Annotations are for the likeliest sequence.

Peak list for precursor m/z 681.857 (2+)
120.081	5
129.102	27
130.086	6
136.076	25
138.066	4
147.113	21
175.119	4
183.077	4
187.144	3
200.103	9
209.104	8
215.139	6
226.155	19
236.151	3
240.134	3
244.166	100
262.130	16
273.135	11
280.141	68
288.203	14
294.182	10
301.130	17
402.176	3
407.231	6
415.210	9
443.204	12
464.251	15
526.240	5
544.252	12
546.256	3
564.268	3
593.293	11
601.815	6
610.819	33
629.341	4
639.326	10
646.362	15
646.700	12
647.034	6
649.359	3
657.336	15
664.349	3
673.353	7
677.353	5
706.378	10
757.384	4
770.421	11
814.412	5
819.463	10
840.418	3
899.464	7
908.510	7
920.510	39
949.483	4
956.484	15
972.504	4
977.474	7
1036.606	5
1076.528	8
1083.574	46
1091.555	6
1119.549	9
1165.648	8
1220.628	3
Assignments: 147.11 [y1], 244.17 [y2], 407.23 [y3], 464.25 [y4], 593.29 [y5], 706.38 [y6], 819.46 [y7], 920.51 [y8], 1083.57 [y9], 1220.63 [y10], 610.82 [y10++], 280.14 [b3], 443.20 [b4], 544.25 [b5], 657.34 [b6], 770.42 [b7], 899.46 [b8], 956.48 [b9], 1119.55 [b10], 129.10 [y1-H2O], 130.09 [y1-NH3], 226.16 [y2-H2O], 601.82 [y10-H2O++], 262.13 [b3-H2O], 526.24 [b5-H2O], 639.33 [b6-H2O], 415.21 [a4], 629.34 [a6], 1091.56 [a10], 187.14 [internal TL-CO], 209.10 [internal AH], 215.14 [internal TL], 273.14 [internal HY-CO], 301.13 [internal HY], 402.18 [internal HYT], 136.08 [imm(Y)]
Top hit: AAHYTLIEGYPK (0.99)
Modifications: none | Chemical formula: C64H95N15O18 | Bond coverage: 10 of 11 | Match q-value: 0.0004 | Termini: one end was not made by the enzyme | Order not fixed by the main ion series: none

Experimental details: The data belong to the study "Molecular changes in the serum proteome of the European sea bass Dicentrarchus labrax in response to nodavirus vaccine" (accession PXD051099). Biological source: Dicentrarchus labrax. Experimental condition: material: blood serum. Enzymatic digestion was performed using trypsin. Which instrument? Orbitrap Exploris 480.